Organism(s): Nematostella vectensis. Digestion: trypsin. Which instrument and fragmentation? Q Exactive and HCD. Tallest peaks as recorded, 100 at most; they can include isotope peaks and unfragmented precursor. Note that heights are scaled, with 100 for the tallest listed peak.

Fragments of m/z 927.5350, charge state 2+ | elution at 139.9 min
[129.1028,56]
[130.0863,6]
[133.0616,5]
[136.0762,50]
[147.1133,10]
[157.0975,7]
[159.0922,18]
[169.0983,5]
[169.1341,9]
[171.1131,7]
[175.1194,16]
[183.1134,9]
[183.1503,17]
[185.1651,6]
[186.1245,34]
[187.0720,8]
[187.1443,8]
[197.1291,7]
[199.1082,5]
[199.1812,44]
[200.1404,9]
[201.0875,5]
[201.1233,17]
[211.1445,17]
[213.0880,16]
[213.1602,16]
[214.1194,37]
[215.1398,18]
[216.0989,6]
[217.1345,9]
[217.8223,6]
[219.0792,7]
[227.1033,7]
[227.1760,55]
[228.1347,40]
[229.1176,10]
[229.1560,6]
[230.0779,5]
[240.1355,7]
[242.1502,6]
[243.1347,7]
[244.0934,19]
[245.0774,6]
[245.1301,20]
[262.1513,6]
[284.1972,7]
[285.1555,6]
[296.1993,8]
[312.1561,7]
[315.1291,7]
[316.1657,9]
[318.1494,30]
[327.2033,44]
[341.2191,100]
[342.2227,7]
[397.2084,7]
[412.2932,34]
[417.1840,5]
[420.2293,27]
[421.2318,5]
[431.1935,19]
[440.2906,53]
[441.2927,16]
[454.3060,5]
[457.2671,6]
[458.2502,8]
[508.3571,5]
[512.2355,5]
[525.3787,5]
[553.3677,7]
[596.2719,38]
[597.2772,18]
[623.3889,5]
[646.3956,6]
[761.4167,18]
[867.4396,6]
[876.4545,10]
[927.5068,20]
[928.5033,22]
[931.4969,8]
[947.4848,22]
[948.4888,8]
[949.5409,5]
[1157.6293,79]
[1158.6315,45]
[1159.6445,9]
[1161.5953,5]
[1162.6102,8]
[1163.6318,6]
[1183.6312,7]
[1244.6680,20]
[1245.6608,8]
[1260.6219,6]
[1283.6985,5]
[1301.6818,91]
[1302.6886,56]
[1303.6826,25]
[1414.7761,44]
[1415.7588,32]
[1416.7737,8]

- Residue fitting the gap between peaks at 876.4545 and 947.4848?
  Delta = 71.0303; match: alanine (A) (residue mass 71.0371).

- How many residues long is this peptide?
  17 amino acid residues.

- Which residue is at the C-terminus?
  Lysine, K.

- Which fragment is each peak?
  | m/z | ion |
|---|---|
| 341.2191 | b3 |
| 1301.6818 | y12 |
| 1157.6293 | y10 |
| 1302.6886 | y12 isotope |
| 129.1028 | y1-H2O |
| 227.1760 | b2 |
| 440.2906 | b4 |
| 1158.6315 | y10 isotope |
| 1414.7761 | y13 |
| 199.1812 | a2 |
| 327.2033 | LNV internal |
| 412.2932 | a4 |
| 420.2293 | y3 |
| 1303.6826 | y12 2nd isotope |
| 947.4848 | y8 |
| 1244.6680 | y11 |
| 761.4167 | y6 |
| 441.2927 | b4 isotope |
| 147.1133 | y1 |
| 876.4545 | y7 |
| 1159.6445 | y10 2nd isotope |
| 948.4888 | y8 isotope |
| 1245.6608 | y11 isotope |
| 397.2084 | PIAD internal |
| 553.3677 | b5 |
| 342.2227 | b3 isotope |
| 646.3956 | y5 |
| 130.0863 | y1-NH3 |
| 421.2318 | y3 isotope |
| 525.3787 | a5 |
| 512.2355 | PIADD internal |

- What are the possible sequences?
  ILNVLGSPIADDLLC[+57.0215]IK
Reliability: firm

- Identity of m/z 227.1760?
  m/z 227.1760 is due to b2, that is, the first 2 residues (IL), charge 1+.

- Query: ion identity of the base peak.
  mz=341.2191; ion=b3; description=the first 3 residues (ILN), charge 1+

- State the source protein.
  Mitogen-activated protein kinase (NEMVEDRAFT_v1g116697, A7SFQ0), residues 236 to 252.

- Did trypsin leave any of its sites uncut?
  Missed cleavages: none.